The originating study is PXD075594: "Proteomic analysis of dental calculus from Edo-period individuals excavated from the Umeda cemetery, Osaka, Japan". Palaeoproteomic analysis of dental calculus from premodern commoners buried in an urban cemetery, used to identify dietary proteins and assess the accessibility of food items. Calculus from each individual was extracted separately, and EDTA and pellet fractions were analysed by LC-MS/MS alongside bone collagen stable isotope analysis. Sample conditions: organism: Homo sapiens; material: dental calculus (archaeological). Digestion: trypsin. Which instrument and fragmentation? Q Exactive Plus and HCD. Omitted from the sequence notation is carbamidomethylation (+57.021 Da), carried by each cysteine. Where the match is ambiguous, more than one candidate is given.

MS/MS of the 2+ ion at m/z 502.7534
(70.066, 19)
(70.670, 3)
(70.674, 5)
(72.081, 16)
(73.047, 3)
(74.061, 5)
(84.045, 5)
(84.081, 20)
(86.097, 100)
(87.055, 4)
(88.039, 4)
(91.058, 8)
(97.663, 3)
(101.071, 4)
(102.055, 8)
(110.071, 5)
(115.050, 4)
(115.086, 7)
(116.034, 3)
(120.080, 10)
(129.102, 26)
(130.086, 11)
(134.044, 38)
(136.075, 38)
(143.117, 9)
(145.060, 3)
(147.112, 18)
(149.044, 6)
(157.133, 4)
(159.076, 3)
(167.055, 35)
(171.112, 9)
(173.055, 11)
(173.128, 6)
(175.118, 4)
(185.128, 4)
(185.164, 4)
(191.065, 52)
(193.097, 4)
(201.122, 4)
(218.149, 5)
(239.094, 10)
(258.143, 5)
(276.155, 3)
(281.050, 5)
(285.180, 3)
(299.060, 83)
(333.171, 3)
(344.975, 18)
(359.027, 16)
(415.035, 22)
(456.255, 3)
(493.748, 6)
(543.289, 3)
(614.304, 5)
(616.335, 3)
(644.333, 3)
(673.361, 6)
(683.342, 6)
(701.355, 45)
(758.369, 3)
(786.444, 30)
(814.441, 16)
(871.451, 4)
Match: ERGLSTGLGD (99%)
Modified residues: none
Elemental formula: C40H69N13O17
Theoretical neutral mass: 1003.4934 Da
Mass error: -1.2 ppm
Intensity explained: 42%
Cleavages seen: 6 of 9
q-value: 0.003
Termini: one end was not made by the enzyme
Peak annotations: 74.061 [immonium T]; 84.045 [immonium E-18]; 86.097 [immonium L/I]; 88.039 [immonium D]; 102.055 [a1]; 116.034 [y1-18]; 134.044 [y1]; 173.055 [y2-18]; 191.065 [y2]; 258.143 [internal GLS]; 456.255 [b4]; 493.748 [prec-18(2+)]; 543.289 [b5]; 616.335 [a6]; 644.333 [b6]; 673.361 [a7]; 683.342 [b7-18]; 701.355 [b7]; 786.444 [a8]; 814.441 [b8]